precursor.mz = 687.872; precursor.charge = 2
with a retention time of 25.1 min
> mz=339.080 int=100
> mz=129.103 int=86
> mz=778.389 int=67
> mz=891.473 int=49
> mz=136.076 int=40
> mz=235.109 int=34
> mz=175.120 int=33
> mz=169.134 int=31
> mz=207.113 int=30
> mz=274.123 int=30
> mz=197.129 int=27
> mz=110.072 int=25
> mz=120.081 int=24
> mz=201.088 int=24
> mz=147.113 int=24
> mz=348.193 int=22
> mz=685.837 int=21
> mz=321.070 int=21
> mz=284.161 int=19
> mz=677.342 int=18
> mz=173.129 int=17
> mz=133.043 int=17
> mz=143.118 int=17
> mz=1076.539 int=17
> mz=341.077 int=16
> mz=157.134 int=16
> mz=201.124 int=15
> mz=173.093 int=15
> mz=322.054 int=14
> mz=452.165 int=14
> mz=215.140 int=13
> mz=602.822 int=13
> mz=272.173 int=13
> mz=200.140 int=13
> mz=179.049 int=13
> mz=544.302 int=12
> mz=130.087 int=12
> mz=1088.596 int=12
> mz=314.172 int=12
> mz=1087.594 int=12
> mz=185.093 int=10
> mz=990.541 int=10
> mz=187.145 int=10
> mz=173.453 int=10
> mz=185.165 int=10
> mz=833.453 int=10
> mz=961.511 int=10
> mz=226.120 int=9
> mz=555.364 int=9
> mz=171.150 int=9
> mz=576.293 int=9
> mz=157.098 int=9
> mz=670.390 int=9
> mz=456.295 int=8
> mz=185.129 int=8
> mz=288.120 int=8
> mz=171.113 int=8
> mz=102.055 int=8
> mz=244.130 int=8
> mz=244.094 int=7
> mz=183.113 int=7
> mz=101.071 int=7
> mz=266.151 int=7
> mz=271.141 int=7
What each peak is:
175.120 y1
456.295 y4
555.364 y5
670.390 y6
833.453 y7
961.511 y8
1076.539 y9
602.822 y10²⁺
171.113 b2
143.118 a2
101.071 immonium Q
136.076 immonium Y
Suggested sequence: GLKDQYDVAPIR (0.90)
Mods: none
Formula: C61H99N17O19
Share of listed intensity explained: 15%
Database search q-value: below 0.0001
Order not shown by the fragments: G1-L2, A9-I11

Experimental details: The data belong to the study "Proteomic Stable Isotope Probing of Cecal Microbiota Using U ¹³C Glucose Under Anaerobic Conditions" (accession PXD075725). Protein cleavage by trypsin. MS instrument: Orbitrap Fusion Lumos | fragmentation: HCD.